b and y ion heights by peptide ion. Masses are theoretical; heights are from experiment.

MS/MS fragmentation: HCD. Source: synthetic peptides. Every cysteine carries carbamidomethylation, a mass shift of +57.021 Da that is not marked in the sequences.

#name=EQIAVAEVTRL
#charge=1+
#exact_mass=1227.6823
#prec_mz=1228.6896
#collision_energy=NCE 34
| m/z | int | label |
| --- | --- | --- |
| 258.108 | 9599 | b2 |
| 288.203 | 2099 | y2 |
| 371.193 | 9999 | b3 |
| 389.251 | 1999 | y3 |
| 442.230 | 9501 | b4 |
| 488.319 | 7299 | y4 |
| 541.298 | 5000 | b5 |
| 612.335 | 3200 | b6 |
| 617.362 | 1500 | y5 |
| 688.399 | 1500 | y6 |
| 741.378 | 4299 | b7 |
| 787.467 | 1200 | y7 |
| 840.446 | 1100 | b8 |
| 858.504 | 1400 | y8 |
| 971.588 | 700 | y9 |
| 1097.595 | 7997 | b10 |
| 1099.647 | 6899 | y10 |
END

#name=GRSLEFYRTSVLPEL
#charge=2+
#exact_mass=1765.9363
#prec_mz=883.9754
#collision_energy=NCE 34
| m/z | int | label |
| --- | --- | --- |
| 214.130 | 2253 | b2 |
| 261.145 | 704 | y2 |
| 301.162 | 986 | b3 |
| 358.197 | 9999 | y3 |
| 414.246 | 563 | b4 |
| 471.281 | 1127 | y4 |
| 505.264 | 1267 | b8(2+) |
| 543.289 | 2676 | b5 |
| 555.788 | 282 | b9(2+) |
| 599.304 | 1127 | b10(2+) |
| 648.838 | 2534 | b11(2+) |
| 690.357 | 986 | b6 |
| 705.380 | 3239 | b12(2+) |
| 753.907 | 704 | b13(2+) |
| 818.428 | 3381 | b14(2+) |
| 853.420 | 845 | b7 |
| 855.465 | 282 | y14(2+) |
| 914.531 | 423 | y8 |
| 1077.594 | 423 | y9 |
| 1224.662 | 1409 | y10 |
| 1296.670 | 282 | b11 |
| 1353.705 | 986 | y11 |
| 1409.754 | 282 | b12 |
| 1466.789 | 704 | y12 |
| 1553.821 | 1831 | y13 |
END

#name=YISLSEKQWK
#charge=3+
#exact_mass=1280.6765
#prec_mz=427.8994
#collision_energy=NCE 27
| m/z | int | label |
| --- | --- | --- |
| 147.113 | 500 | y1 |
| 277.155 | 500 | b2 |
| 333.192 | 400 | y2 |
| 403.214 | 1899 | y6(2+) |
| 459.756 | 1400 | y7(2+) |
| 461.251 | 300 | y3 |
| 503.272 | 9999 | y8(2+) |
| 559.814 | 3300 | y9(2+) |
| 589.346 | 600 | y4 |
| 718.388 | 500 | y5 |
| 805.420 | 3200 | y6 |
| 918.504 | 400 | y7 |
| 1005.536 | 300 | y8 |
END

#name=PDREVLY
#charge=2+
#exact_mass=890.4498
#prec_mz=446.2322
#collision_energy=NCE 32
| m/z | int | label |
| --- | --- | --- |
| 182.081 | 4699 | y1 |
| 213.087 | 200 | b2 |
| 249.619 | 1899 | b4(2+) |
| 295.165 | 800 | y2 |
| 299.153 | 2300 | b5(2+) |
| 355.695 | 300 | b6(2+) |
| 369.188 | 600 | b3 |
| 498.231 | 3999 | b4 |
| 597.299 | 9999 | b5 |
| 679.377 | 400 | y5 |
| 710.383 | 3999 | b6 |
| 794.404 | 1500 | y6 |
END

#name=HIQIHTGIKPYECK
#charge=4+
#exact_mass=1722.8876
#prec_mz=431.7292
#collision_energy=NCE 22
| m/z | int | label |
| --- | --- | --- |
| 147.113 | 588 | y1 |
| 251.150 | 1765 | b2 |
| 307.143 | 2353 | y2 |
| 315.180 | 5883 | b5(2+) |
| 348.655 | 7939 | y5(2+) |
| 365.703 | 1471 | b6(2+) |
| 365.855 | 294 | y9(3+) |
| 375.889 | 1177 | b10(3+) |
| 379.209 | 1177 | b3 |
| 394.214 | 2059 | b7(2+) |
| 411.541 | 1765 | y10(3+) |
| 412.702 | 882 | y6(2+) |
| 430.244 | 882 | b11(3+) |
| 436.186 | 882 | y3 |
| 450.756 | 2353 | b8(2+) |
| 473.258 | 1765 | b12(3+) |
| 491.922 | 882 | y12(3+) |
| 492.293 | 2646 | b4 |
| 497.755 | 2942 | y8(2+) |
| 514.804 | 2353 | b9(2+) |
| 526.601 | 3530 | b13(3+) |
| 529.617 | 3235 | y13(3+) |
| 548.279 | 9999 | y9(2+) |
| 599.249 | 1471 | y4 |
| 616.808 | 882 | y10(2+) |
| 629.352 | 588 | b5 |
| 673.350 | 588 | y11(2+) |
| 696.302 | 2646 | y5 |
| 900.505 | 588 | b8 |
END

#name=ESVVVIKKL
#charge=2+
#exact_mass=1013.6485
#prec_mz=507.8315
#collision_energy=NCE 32
| m/z | int | label |
| --- | --- | --- |
| 132.102 | 2300 | y1 |
| 217.082 | 3300 | b2 |
| 260.197 | 6298 | y2 |
| 300.726 | 400 | y5(2+) |
| 316.150 | 3200 | b3 |
| 350.260 | 1999 | y6(2+) |
| 388.292 | 5898 | y3 |
| 399.794 | 1400 | y7(2+) |
| 415.219 | 1700 | b4 |
| 442.284 | 1000 | b8(2+) |
| 443.310 | 900 | y8(2+) |
| 501.376 | 5400 | y4 |
| 514.287 | 400 | b5 |
| 600.444 | 9999 | y5 |
| 699.513 | 6601 | y6 |
| 798.581 | 1999 | y7 |
| 883.561 | 600 | b8 |
| 885.613 | 600 | y8 |
END

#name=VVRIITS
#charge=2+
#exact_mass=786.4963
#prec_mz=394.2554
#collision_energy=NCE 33
| m/z | int | label |
| --- | --- | --- |
| 106.050 | 5600 | y1 |
| 199.144 | 1100 | b2 |
| 207.098 | 4299 | y2 |
| 234.668 | 800 | b4(2+) |
| 341.734 | 300 | b6(2+) |
| 355.245 | 8598 | b3 |
| 468.329 | 9999 | b4 |
| 581.413 | 9999 | b5 |
| 589.367 | 4799 | y5 |
| 682.461 | 1999 | b6 |
| 688.435 | 3501 | y6 |
END